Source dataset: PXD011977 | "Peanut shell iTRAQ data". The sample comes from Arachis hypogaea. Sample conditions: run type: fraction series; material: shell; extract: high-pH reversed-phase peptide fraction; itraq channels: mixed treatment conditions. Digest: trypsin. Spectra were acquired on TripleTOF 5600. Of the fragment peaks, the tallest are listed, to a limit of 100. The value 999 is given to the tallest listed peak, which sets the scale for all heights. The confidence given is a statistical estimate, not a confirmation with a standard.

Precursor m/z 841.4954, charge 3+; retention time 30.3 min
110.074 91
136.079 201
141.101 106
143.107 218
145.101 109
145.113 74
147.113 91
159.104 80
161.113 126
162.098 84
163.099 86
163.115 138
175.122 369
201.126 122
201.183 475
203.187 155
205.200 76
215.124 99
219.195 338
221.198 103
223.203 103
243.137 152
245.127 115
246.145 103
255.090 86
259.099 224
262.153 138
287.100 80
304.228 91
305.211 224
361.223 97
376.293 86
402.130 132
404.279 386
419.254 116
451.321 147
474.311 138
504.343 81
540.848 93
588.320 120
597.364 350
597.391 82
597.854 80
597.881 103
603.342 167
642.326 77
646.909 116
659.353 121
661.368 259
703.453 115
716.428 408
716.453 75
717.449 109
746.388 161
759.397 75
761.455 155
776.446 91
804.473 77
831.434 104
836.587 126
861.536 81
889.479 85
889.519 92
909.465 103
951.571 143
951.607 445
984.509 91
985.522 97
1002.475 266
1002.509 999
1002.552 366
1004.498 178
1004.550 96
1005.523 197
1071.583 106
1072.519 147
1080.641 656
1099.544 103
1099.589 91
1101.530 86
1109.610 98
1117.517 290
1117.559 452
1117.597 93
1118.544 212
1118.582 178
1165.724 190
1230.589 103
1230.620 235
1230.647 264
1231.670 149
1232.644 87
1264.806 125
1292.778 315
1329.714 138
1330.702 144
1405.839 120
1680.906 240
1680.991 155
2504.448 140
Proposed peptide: (itraq8)-VK(itraq8)DELVLDGNDIELVSR (prob. 99%)
Mods: an iTRAQ 8-plex tag on the N-terminus and an iTRAQ 8-plex tag on K2 | Precursor error: +17.1 ppm | Backbone bonds with an ion: 14 of 16 | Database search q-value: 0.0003 | Neutral mass: 2521.464 Da
Assigned peaks: 175.122 y1, 245.127 y2-17, 262.153 y2, 287.100 internal-DGN, 305.211 whole tag, 361.223 y3, 376.293 a1, 404.279 b1, 474.311 y4, 597.364 b5^2, 603.342 y5, 646.909 b6^2, 703.453 b7^2, 716.428 y6, 836.587 b2, 951.607 b3, 984.509 y9-18, 1002.509 y9, 1080.641 b4, 1099.544 y10-18, 1117.559 y10, 1230.620 y11, 1264.806 a6, 1292.778 b6, 1329.714 y12